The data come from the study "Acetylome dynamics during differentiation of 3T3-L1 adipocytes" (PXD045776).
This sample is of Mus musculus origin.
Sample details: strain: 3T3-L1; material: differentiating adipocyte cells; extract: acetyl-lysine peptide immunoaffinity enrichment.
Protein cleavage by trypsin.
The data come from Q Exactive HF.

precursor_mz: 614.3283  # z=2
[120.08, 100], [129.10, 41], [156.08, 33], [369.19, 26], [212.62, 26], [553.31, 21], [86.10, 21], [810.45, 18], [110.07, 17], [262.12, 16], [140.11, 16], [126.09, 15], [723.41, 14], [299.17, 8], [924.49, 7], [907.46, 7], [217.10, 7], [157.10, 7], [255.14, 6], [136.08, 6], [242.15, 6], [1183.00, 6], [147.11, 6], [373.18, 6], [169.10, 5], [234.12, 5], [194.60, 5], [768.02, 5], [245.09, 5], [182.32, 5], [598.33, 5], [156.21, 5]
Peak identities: {"y1 +H": 156.08, "y2 +V": 255.14, "y4 +GG": 369.19, "y5 +K(+56.03)": 553.31, "y7 +GL": 723.41, "y8 +S": 810.45, "y9 +N": 924.49, "b2 +GV": 157.10, "y9-NH3": 907.46, "a2": 129.10, "int FN-CO": 234.12, "int K(+56.03)G": 242.15, "int FN": 262.12, "int K(+56.03)GG": 299.17, "imm. L/I": 86.10, "imm. H": 110.07, "imm. F": 120.08}
Proposed sequence: GVFNSGLK(+56.03)GGVH (highly likely, 90%)
Mods: propionylation on K8 | Monoisotopic mass: 1226.6408 Da | Explained intensity: 75% | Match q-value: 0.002 | Organism: Mus musculus | Specificity: one end was not made by the enzyme